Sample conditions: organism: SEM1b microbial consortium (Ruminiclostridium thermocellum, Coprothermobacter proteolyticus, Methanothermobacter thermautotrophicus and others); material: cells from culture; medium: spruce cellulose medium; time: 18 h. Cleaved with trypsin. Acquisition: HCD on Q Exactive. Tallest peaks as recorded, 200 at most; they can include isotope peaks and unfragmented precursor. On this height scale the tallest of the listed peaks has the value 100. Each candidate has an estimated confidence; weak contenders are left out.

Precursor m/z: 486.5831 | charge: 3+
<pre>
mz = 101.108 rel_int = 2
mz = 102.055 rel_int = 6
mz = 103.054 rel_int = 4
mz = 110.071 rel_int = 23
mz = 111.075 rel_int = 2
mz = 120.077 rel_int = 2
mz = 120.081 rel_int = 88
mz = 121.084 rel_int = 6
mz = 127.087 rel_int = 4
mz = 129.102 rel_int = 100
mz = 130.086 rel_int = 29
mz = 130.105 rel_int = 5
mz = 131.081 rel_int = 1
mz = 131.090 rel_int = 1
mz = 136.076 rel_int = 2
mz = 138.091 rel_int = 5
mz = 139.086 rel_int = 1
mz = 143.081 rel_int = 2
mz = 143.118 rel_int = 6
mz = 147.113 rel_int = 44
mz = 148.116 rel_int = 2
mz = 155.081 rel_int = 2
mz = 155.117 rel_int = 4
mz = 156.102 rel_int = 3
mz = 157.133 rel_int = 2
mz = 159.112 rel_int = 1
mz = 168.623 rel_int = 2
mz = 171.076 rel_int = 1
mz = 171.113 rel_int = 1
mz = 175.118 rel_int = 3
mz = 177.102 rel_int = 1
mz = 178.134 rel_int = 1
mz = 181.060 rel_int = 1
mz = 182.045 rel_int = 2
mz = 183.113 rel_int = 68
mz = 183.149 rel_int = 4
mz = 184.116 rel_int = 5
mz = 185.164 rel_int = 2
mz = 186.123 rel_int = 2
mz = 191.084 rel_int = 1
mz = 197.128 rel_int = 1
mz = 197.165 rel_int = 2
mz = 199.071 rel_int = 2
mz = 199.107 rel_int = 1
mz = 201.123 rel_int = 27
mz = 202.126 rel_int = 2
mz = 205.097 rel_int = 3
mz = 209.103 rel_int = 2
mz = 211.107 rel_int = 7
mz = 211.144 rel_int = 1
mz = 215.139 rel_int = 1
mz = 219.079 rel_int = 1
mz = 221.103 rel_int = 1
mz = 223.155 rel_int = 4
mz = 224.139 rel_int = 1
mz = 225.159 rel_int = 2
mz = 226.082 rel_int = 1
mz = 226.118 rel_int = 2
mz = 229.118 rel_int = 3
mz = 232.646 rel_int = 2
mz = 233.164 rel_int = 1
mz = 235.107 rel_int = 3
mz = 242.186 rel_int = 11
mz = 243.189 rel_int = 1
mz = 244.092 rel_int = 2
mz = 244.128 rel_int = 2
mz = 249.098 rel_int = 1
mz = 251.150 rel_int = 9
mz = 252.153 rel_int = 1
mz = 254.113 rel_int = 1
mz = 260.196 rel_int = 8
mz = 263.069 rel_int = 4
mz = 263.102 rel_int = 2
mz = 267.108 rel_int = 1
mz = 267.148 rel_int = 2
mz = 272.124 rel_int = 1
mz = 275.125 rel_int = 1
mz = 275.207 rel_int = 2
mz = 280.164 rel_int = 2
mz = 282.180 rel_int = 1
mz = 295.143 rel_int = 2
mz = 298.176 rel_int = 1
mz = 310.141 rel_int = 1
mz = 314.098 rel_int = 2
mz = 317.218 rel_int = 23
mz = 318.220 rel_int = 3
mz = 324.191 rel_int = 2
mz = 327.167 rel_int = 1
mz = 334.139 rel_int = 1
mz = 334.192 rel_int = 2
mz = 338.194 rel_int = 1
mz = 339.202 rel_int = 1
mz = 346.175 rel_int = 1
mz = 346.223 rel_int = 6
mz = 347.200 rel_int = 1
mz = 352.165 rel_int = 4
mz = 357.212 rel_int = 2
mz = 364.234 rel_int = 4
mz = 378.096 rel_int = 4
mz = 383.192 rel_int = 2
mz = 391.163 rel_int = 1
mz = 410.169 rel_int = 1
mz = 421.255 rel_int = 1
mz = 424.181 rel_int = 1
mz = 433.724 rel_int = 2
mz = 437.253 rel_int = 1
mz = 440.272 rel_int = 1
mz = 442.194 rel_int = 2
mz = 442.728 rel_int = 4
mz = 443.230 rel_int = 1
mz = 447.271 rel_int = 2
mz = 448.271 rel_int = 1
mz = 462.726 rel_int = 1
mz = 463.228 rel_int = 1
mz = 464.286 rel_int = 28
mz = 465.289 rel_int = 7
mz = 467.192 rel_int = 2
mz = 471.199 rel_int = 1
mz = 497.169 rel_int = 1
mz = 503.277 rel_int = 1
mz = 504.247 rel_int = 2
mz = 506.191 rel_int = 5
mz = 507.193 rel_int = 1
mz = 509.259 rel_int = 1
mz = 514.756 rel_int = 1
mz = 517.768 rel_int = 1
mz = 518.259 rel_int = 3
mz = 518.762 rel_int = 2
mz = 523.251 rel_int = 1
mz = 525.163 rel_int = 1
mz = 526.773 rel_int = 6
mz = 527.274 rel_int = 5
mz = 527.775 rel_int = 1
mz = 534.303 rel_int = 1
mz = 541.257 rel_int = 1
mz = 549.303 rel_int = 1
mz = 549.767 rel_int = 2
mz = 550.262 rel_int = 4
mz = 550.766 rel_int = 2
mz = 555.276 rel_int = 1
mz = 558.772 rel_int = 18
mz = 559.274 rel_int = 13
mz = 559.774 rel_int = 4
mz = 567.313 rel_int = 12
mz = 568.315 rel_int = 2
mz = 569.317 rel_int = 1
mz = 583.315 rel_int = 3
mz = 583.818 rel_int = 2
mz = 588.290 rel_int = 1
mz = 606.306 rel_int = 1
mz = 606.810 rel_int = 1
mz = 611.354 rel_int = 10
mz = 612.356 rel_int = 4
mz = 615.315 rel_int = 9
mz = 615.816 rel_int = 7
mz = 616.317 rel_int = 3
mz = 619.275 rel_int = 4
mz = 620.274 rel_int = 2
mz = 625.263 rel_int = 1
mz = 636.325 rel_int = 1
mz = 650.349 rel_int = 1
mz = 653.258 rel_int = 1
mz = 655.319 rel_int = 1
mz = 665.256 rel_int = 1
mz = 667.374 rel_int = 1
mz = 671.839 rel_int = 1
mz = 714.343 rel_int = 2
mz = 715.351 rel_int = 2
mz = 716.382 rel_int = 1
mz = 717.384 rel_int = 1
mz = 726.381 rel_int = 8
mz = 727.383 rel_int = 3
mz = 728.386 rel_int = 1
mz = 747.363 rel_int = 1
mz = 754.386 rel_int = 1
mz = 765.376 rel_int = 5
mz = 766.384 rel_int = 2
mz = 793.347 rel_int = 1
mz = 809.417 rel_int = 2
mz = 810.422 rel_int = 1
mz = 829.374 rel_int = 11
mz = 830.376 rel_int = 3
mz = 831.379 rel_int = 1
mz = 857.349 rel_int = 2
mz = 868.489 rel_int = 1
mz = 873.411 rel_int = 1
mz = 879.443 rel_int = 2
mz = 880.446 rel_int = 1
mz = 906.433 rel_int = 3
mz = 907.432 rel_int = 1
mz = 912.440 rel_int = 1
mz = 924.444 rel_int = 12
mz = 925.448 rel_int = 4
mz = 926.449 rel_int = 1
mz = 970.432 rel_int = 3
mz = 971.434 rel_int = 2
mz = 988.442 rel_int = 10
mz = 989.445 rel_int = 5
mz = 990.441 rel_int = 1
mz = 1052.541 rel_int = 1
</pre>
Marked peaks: 101.108 -> imm K, 102.055 -> a1, 120.081 -> imm F, 121.084 -> imm F isotope, 129.102 -> y1-H2O, 130.086 -> y1-NH3, 130.105 -> y1-H2O isotope, 131.090 -> y1-NH3 isotope, 143.118 -> GI-CO internal, 147.113 -> y1, 148.116 -> y1 isotope, 159.112 -> y3++, 171.113 -> GI internal, 177.102 -> FG-CO internal, 201.123 -> a2, 202.126 -> a2 isotope, 205.097 -> FG internal, 211.107 -> b2-H2O, 229.118 -> b2, 232.646 -> y4++, 235.107 -> DF-CO internal, 242.186 -> y2-H2O, 243.189 -> y2-H2O isotope, 244.128 -> KD internal, 260.196 -> y2, 263.069 -> DM[Oxidation] internal, 263.102 -> DF internal, 267.148 -> FF-CO internal, 295.143 -> FF internal, 317.218 -> y3, 318.220 -> y3 isotope, 324.191 -> b3-H2O, 352.165 -> FFG internal, 357.212 -> LKD internal, 378.096 -> DM[Oxidation]D internal, 391.163 -> KDM[Oxidation] internal, 410.169 -> DFF internal, 464.286 -> y4, 465.289 -> y4 isotope, 467.192 -> DFFG internal, 504.247 -> LKDM[Oxidation] internal, 506.191 -> KDM[Oxidation]D internal, 507.193 -> KDM[Oxidation]D internal isotope, 525.163 -> DM[Oxidation]DF internal, 526.773 -> y9-CH4SO++, 527.274 -> y9-CH4SO++ isotope, 527.775 -> y9-CH4SO++ 2nd isotope, 549.767 -> y9-H2O++, 550.262 -> y9-NH3++, 550.766 -> y9-NH3++ isotope, 558.772 -> y9++, 559.274 -> y9++ isotope, 559.774 -> y9++ 2nd isotope, 567.313 -> b5-H2O, 568.315 -> b5-H2O isotope, 569.317 -> b5-H2O 2nd isotope, 583.315 -> y10-CH4SO++, 583.818 -> y10-CH4SO++ isotope, 606.306 -> y10-H2O++, 606.810 -> y10-H2O++ isotope, 611.354 -> y5, 612.356 -> y5 isotope, 615.315 -> y10++, 615.816 -> y10++ isotope, 616.317 -> y10++ 2nd isotope, 714.343 -> b6-H2O, 726.381 -> y6, 727.383 -> y6 isotope, 728.386 -> y6 2nd isotope, 809.417 -> y7-CH4SO, 810.422 -> y7-CH4SO isotope, 829.374 -> b7-H2O, 830.376 -> b7-H2O isotope, 831.379 -> b7-H2O 2nd isotope, 873.411 -> y7, 924.444 -> y8-CH4SO, 925.448 -> y8-CH4SO isotope, 926.449 -> y8-CH4SO 2nd isotope, 970.432 -> y8-H2O, 971.434 -> y8-H2O isotope, 988.442 -> y8, 989.445 -> y8 isotope, 990.441 -> y8 2nd isotope, 1052.541 -> y9-CH4SO
Assignment: EVLKDM[Oxidation]DFFGIK - secure
Modified residues: oxidation on M6; Formula: C67H104N14O20S; Mass error: +0.2 ppm; Explained intensity: 68%; Cleavages seen: 10 of 11; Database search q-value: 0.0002; Organism: Acetivibrio thermocellus; Order not shown by the fragments: E1-V2